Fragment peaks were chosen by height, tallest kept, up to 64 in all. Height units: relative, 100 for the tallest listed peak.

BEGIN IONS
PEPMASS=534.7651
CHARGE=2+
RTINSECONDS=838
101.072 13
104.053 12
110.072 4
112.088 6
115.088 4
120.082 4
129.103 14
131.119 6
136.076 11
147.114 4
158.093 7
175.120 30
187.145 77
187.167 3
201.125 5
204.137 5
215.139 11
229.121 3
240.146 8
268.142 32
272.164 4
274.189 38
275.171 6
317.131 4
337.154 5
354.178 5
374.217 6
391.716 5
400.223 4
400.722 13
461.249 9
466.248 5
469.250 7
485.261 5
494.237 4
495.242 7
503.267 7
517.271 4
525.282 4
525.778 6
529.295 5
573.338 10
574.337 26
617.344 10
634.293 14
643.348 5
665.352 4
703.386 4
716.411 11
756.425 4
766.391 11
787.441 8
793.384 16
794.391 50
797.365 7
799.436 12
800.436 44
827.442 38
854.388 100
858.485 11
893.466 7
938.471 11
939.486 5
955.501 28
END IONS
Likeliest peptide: TIGYMEAQR (confidence 0.99)
PTMs: none
Chemical formula: C45H73N13O15S
Calculated monoisotopic mass: 1067.5070 Da
Precursor mass error: +8.1 ppm
Intensity explained: 36%
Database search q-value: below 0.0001
Observed mass: 1067.516 Da
Fragment ions:
m/z 101.072: immonium Q
m/z 104.053: immonium M
m/z 112.088: immonium R-17
m/z 136.076: immonium Y
m/z 158.093: y1-17
m/z 175.120: y1
m/z 187.145: a2
m/z 215.139: b2
m/z 272.164: b3
m/z 374.217: y3
m/z 503.267: y4
m/z 634.293: y5
m/z 797.365: y6
m/z 854.388: y7

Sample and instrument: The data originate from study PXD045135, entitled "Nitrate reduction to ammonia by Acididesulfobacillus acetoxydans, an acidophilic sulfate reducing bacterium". The sample originates from Acididesulfobacillus acetoxydans. Recorded for this sample: strain: DSM 29876; material: cells; medium: anoxic basal medium with glycerol and yeast extract; time: mid-exponential phase; treatment: nitrate as electron acceptor (20 mM nitrate). Enzyme used for proteolysis: trypsin. Note that the data were acquired on Orbitrap Exploris 480 with HCD fragmentation.